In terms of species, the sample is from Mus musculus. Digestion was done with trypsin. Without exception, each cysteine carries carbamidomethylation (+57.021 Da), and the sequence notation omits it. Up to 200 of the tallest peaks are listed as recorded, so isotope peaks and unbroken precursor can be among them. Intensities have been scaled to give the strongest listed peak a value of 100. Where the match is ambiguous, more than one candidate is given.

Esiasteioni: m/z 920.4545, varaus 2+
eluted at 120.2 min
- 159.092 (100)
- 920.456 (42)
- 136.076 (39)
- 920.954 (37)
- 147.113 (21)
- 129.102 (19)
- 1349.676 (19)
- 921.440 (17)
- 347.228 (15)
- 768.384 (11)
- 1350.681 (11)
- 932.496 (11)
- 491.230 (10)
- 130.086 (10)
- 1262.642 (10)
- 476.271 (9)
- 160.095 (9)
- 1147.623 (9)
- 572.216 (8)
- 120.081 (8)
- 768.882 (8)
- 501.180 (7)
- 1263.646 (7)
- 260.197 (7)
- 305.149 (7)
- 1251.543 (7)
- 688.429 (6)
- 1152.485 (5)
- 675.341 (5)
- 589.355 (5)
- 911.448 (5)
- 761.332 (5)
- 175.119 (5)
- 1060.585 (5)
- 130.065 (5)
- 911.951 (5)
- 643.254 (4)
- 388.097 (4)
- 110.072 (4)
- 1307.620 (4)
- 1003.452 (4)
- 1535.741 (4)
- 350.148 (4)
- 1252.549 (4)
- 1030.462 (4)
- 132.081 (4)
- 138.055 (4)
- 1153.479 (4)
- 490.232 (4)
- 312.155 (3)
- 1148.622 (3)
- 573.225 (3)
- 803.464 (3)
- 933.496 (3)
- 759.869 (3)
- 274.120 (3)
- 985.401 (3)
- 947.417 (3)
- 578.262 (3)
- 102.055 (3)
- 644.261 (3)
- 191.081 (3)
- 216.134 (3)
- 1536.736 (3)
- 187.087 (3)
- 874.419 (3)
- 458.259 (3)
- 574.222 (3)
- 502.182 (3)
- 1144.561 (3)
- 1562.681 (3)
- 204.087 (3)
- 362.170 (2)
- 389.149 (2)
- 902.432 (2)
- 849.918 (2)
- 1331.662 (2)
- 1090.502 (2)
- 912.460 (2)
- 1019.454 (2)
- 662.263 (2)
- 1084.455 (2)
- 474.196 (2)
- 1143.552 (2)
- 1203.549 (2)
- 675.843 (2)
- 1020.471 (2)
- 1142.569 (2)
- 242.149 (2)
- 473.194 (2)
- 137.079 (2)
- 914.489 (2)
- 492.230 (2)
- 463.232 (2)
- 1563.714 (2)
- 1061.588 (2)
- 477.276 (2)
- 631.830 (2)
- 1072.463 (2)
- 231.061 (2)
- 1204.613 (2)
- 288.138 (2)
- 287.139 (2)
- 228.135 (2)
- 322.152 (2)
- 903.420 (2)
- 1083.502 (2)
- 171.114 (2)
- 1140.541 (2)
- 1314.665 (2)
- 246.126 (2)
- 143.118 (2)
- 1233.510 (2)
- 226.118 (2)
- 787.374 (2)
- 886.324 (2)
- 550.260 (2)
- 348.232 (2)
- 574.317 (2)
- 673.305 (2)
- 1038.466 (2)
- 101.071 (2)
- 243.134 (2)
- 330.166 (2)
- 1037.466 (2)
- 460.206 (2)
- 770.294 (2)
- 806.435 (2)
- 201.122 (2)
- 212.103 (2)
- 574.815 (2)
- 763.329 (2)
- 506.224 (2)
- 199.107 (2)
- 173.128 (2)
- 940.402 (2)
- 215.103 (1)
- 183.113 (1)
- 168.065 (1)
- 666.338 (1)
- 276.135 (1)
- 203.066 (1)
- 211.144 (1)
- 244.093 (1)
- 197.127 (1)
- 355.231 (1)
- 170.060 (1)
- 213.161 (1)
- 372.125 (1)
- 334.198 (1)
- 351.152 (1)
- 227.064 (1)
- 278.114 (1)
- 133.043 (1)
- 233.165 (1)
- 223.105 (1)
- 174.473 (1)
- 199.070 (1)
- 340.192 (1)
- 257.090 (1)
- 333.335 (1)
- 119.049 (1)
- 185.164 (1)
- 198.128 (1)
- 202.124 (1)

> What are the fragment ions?
y1 +K (147.113); y2 +I (260.197); y3 +S (347.228); y4 +E (476.271); y5 +I (589.355); y6 +V (688.429); y7 +D (803.464); y8 +E (932.496); y9 +K (1060.585); y10 +S (1147.623); y10++ (574.317); y11 +D (1262.642); y11++ (631.830); y12 +S (1349.676); y12++ (675.341); y13 +W (1535.741); y13++ (768.384); y14++ +Y (849.918); b2 +(fo)-IY (305.149); b3 +W (491.230); b4 +S (578.262); b8 (1037.466); b9 +D (1152.485); b10 +V (1251.543); y1-H2O (129.102); y1-NH3 (130.086); y4-H2O (458.259); y8-H2O (914.489); y12-H2O (1331.662); y12-H2O++ (666.338); y13-NH3++ (759.869); b2-H2O (287.139); b8-H2O (1019.454); b13-H2O (1562.681); b13-NH3 (1563.714); a3 (463.232); p-H2O++ (911.448); p++ (920.456); internal SI-CO (173.128); internal SI-H2O (183.113); internal VI-CO (185.164); internal SI (201.122); internal SD (203.066); internal VI (213.161); internal DV (215.103); internal SK (216.134); internal IE (243.134); internal WS-CO (246.126); internal WS (274.120); internal IES-H2O (312.155); internal IES (330.166); internal YW (350.148); internal WSD (389.149); internal DSKE (460.206); immonium E (102.055); immonium Y (136.076); immonium W (159.092); immonium Y isotope (137.079); immonium W isotope (160.095); y3 isotope (348.232); internal YW isotope (351.152); y4 isotope (477.276); b3 isotope (492.230); y10++ isotope (574.815); y12++ isotope (675.843); y13++ isotope (768.882); p-H2O++ isotope (911.951); p-H2O++ 2nd isotope (912.460); p++ isotope (920.954); y8 isotope (933.496); b8 isotope (1038.466); y9 isotope (1061.588); y10 isotope (1148.622); b9 isotope (1153.479); b10 isotope (1252.549); y11 isotope (1263.646); y12 isotope (1350.681); y13 isotope (1536.736)

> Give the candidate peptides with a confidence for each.
- (fo)-IYWSDSKEDVIESIK [85%]
- none of these [15%]

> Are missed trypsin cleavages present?
Missed cleavage count: 1; located after K7.